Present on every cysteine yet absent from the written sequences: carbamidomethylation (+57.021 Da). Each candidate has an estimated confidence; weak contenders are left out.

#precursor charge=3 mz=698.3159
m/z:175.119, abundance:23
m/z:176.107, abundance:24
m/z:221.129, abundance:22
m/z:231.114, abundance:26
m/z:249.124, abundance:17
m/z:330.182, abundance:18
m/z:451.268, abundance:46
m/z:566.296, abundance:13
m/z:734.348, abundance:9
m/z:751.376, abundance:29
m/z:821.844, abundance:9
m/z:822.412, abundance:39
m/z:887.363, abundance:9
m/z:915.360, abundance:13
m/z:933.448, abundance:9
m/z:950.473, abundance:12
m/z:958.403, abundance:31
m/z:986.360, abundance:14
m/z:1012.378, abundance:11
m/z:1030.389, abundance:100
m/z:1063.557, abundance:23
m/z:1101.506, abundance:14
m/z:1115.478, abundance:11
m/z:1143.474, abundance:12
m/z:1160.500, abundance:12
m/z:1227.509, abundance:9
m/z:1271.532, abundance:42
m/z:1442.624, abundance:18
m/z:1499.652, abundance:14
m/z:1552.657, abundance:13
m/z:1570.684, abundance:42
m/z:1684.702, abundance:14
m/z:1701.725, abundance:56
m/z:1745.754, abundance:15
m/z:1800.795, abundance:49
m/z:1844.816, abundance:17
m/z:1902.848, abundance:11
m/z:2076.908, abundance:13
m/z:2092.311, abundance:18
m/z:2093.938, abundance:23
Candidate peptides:
1. FTVMATPEDLQANADYIR + a calcium ion in place of two protons (+37.947 Da) (site open) - 0.90
Species: Sordaria macrospora
Observed mass: 2091.926 Da
Explained peaks:
m/z:175.119, abundance:23, ann:y(1)
m/z:176.107, abundance:24, ann:?
m/z:221.129, abundance:22, ann:a(2)
m/z:231.114, abundance:26, ann:b(2)-18
m/z:249.124, abundance:17, ann:b(2)
m/z:330.182, abundance:18, ann:b(3)-18
m/z:451.268, abundance:46, ann:y(3)
m/z:566.296, abundance:13, ann:y(4)
m/z:734.348, abundance:9, ann:y(6)-17
m/z:751.376, abundance:29, ann:y(6)
m/z:821.844, abundance:9, ann:?
m/z:822.412, abundance:39, ann:y(7)
m/z:887.363, abundance:9, ann:a(8)
m/z:915.360, abundance:13, ann:b(8)
m/z:933.448, abundance:9, ann:y(8)-17
m/z:950.473, abundance:12, ann:y(8)
m/z:958.403, abundance:31, ann:?
m/z:986.360, abundance:14, ann:?
m/z:1012.378, abundance:11, ann:b(9)-18
m/z:1030.389, abundance:100, ann:b(9)
m/z:1063.557, abundance:23, ann:y(9)
m/z:1101.506, abundance:14, ann:?
m/z:1115.478, abundance:11, ann:a(10)
m/z:1143.474, abundance:12, ann:b(10)
m/z:1160.500, abundance:12, ann:?
m/z:1227.509, abundance:9, ann:?
m/z:1271.532, abundance:42, ann:b(11)
m/z:1442.624, abundance:18, ann:y(12)
m/z:1499.652, abundance:14, ann:?
m/z:1552.657, abundance:13, ann:?
m/z:1570.684, abundance:42, ann:?
m/z:1684.702, abundance:14, ann:?
m/z:1701.725, abundance:56, ann:?
m/z:1745.754, abundance:15, ann:y(15)
m/z:1800.795, abundance:49, ann:?
m/z:1844.816, abundance:17, ann:y(16)
m/z:1902.848, abundance:11, ann:?
m/z:2076.908, abundance:13, ann:?
m/z:2092.311, abundance:18, ann:?
m/z:2093.938, abundance:23, ann:?

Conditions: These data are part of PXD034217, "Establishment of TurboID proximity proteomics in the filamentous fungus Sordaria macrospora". The specimen is from Sordaria macrospora. Recorded for this sample: material: mycelium; medium: Sordaria Westergaard's medium with 50 nM biotin and 40 mg/L arginine; time: 4 days growth; treatment: biotin boost 10 µM, 30 min; extract: biotin affinity purification (Strep-Tactin). Cleavage enzyme: trypsin. Mass spectrometer used: Q Exactive HF. Note that fragments of known charge are reported as if singly charged.